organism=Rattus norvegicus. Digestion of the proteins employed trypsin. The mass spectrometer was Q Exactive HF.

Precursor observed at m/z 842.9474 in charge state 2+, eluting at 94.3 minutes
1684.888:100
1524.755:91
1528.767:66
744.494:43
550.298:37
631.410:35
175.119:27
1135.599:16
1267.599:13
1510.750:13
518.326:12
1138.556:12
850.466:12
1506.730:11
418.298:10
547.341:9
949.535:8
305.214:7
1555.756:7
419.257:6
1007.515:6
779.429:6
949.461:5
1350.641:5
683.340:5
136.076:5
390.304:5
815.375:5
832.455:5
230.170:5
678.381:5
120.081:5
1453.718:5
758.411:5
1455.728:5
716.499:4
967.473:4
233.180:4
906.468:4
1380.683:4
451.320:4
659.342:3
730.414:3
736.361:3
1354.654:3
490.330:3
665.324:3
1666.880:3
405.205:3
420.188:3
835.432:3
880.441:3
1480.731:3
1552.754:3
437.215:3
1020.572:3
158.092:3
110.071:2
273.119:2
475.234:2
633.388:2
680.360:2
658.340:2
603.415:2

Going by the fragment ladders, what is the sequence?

The precursor sits at m/z 842.9474 with charge 2+, so the neutral mass is 1683.880 Da.

The y series is read from the C-terminus and starts from water plus a proton (19.018):
y1 175.119: +156.101 = R
y3 437.215: +262.096 = possibly D + F, or M + M
y4 550.298: +113.083 = L/I
y5 665.324: +115.026 = D
y6 736.361: +71.037 = A
y7 835.432: +99.071 = V
y8 906.468: +71.036 = A
y9 1007.515: +101.047 = T
y10 1138.556: +131.041 = M
y11 1267.599: +129.043 = E
End of the y ladder to MH+: 417.29 = L/I with the terminal +304.21

b series (read from the N-terminus; start 1.007, a proton):
b1 418.298: +417.291 = L/I with the terminal +304.21
b2 547.341: +129.043 = E
b3 678.381: +131.040 = M
b4 779.429: +101.048 = T
b5 850.466: +71.037 = A
b6 949.535: +99.069 = V
b7 1020.572: +71.037 = A
b8 1135.599: +115.027 = D

From these steps alone: [TMTpro]-LEMTAVADL[gap 262.096]R. Each L may be isoleucine.

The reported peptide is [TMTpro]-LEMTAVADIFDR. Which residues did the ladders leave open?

262.096 Da is FD, whose residues add up to 262.095.
Its calculated mass is 1683.883 Da, and the precursor gives 1683.880.

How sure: 99%
Explained peaks: 175.119 y1 +R; 437.215 y3 +FD; 550.298 y4 +I; 665.324 y5 +D; 736.361 y6 +A; 835.432 y7 +V; 906.468 y8 +A; 1007.515 y9 +T; 1138.556 y10 +M; 1267.599 y11 +E; 418.298 b1 +[TMTpro]-L; 547.341 b2 +E; 678.381 b3 +M; 779.429 b4 +T; 850.466 b5 +A; 949.535 b6 +V; 1020.572 b7 +A; 1135.599 b8 +D; 158.092 y1-NH3; 273.119 y2-NH3; 420.188 y3-NH3; 832.455 b5-H2O; 390.304 a1; 1684.888 prec; 120.081 immonium F; 305.214 whole tag